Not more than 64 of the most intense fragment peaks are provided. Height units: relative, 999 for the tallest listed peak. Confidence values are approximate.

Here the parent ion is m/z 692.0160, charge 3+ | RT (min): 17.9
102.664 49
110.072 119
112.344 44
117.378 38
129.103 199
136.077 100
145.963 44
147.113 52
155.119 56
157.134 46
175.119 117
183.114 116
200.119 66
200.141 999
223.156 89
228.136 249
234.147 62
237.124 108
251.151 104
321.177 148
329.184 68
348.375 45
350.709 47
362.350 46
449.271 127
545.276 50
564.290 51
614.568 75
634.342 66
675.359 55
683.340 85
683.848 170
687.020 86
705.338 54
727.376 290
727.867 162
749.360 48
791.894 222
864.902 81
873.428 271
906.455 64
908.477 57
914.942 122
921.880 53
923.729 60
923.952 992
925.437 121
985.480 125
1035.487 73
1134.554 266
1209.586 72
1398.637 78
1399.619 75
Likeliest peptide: NITYEGEESRFAIDKSSK [99%]
PTMs: none
Molecular formula: C89H140N24O33
Theoretical neutral mass: 2073.0015 Da
Error: +11.9 ppm
Intensity explained: 57%
Backbone bonds with an ion: 9 of 17
Species: Acididesulfobacillus acetoxydans
Precursor neutral mass: 2073.026 Da
Residues the ladder does not order: N1-I2, G6-E7, E8-D14
Matched peaks:
ion	m/z
y1-H2O	129.103
Imm-Y	136.077
y1	147.113
a2	200.141
b2	228.136
y2	234.147
y3	321.177
b3	329.184
y4	449.271
y11^2	634.342
y13^2	727.376
y14^2	791.894
y15-NH3^2	864.902
y15^2	873.428
y16-H2O^2	914.942
y16^2	923.952

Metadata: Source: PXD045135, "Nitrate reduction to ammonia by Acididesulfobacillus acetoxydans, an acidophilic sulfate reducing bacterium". The biological source of the sample is Acididesulfobacillus acetoxydans. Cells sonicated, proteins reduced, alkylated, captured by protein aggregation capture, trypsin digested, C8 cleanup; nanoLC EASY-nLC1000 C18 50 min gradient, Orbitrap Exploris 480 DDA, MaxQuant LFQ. Conditions of this sample: strain: DSM 29876; material: cells; medium: anoxic basal medium with glycerol and yeast extract; time: mid-exponential phase; treatment: nitrate as electron acceptor (20 mM nitrate). The protease used was trypsin. For these measurements the instrument was Orbitrap Exploris 480 and fragmentation was done by HCD.